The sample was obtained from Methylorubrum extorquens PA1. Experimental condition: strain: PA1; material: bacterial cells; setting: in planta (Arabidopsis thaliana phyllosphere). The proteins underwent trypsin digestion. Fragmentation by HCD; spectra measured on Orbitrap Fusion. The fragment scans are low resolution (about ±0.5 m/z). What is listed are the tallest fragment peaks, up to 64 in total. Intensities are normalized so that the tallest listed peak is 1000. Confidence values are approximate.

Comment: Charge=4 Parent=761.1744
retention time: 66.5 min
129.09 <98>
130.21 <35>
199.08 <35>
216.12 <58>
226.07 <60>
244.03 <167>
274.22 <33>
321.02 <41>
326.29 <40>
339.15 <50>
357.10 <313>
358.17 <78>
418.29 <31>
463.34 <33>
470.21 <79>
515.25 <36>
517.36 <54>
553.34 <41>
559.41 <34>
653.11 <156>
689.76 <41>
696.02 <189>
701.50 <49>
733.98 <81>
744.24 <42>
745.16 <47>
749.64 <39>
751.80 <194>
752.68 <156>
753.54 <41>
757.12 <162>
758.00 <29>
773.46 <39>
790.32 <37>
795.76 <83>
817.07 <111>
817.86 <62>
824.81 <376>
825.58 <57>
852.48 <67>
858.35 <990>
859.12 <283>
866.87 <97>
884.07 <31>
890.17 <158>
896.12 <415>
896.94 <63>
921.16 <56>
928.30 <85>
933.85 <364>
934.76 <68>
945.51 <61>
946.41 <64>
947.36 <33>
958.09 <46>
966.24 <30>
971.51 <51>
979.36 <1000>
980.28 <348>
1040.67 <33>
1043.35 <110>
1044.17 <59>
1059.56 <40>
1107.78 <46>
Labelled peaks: y5 = 517.36, y7 +LA = 701.50, y11 = 1107.78, y17++ = 817.07, y18++ +V = 866.87, y20++ +PQ = 979.36, y20+++ = 653.11, y21++ +K = 1043.35, y21+++ = 696.02, y24+++ +DAL = 795.76, y25+++ +S = 824.81, y26+++ +T = 858.35, y27+++ +L = 896.12, y28+++ +L = 933.85, b2 +NE = 244.03, b3 +L = 357.10, b4 +L = 470.21, b18++ = 890.17, b2-H2O = 226.07, b3-H2O = 339.15, b5-H2O = 553.34, b3 M+1 = 358.17
Proposed peptide: NELLTSDALKPQVSGGPARPPLVLASASPR (0.99)
PTMs: none
Chemical formula: C133H225N39O42
Cleavages seen: 13 of 29
From protein: dTTP/UTP pyrophosphatase (BK022_13555, A0A1S1P5B2)
Residues: 2-31
Protein's organism: Methylorubrum extorquens